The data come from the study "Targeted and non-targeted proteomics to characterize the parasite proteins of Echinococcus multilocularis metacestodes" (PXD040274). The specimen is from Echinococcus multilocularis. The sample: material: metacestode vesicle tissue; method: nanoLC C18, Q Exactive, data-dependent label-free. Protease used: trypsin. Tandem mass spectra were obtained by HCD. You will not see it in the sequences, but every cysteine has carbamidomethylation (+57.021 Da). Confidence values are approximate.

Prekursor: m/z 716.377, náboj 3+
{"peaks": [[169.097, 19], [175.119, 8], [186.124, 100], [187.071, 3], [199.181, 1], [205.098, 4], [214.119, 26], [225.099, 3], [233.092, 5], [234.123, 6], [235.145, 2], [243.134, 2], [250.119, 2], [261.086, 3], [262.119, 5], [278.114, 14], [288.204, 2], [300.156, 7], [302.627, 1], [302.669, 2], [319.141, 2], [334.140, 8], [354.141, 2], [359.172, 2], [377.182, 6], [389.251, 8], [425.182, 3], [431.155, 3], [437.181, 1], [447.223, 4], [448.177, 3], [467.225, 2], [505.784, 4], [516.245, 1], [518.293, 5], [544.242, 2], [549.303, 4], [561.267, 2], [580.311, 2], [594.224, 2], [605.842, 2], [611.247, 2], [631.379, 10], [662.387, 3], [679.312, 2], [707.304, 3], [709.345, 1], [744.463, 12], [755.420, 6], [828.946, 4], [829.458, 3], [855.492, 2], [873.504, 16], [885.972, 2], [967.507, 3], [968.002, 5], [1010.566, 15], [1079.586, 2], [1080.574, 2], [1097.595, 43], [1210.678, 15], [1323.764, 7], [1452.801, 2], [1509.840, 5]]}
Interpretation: NVYNFGELISHEILETLR
Confidence in the match: 99%
Calculated mass: 2146.1059 Da
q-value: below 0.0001
Source protein: 26S proteasome non-ATPase regulatory subunit 13 (EmuJ_001148200, A0A068YGJ1)
Position in protein: 140-157
Neutral mass: 2146.109 Da
Order taken from the database: N1-V2
Matched peaks: 186.124 = a2, 1097.595 = y9, 214.119 = b2, 873.504 = y7, 1010.566 = y8, 1210.678 = y10, 278.114 = internal-YN, 744.463 = y6, 631.379 = y5, 175.119 = y1, 389.251 = y3, 334.140 = internal-FGE, 300.156 = internal-GEL, 1323.764 = y11, 755.420 = y13^2+, 234.123 = internal-NF-CO, 377.182 = b3, 518.293 = y4, 968.002 = y16^2+ isotope, 262.119 = internal-NF, 1509.840 = y13, 828.946 = y14^2+, 549.303 = y9^2+, 205.098 = internal-FG, 447.223 = internal-FGEL, 505.784 = y8^2+, 967.507 = y16^2+, 225.099 = internal-SH, 187.071 = internal-GE, 662.387 = y11^2+, 425.182 = internal-YNF, 319.141 = internal-NFG, 885.972 = y15^2+, 467.225 = internal-ISHE, 1079.586 = y9-H2O, 250.119 = internal-YN-CO, 354.141 = internal-SHE, 605.842 = y10^2+, 243.134 = internal-EL, 288.204 = y2, 1452.801 = y12, 1080.574 = y9-NH3, 855.492 = y7-H2O, 359.172 = b3-H2O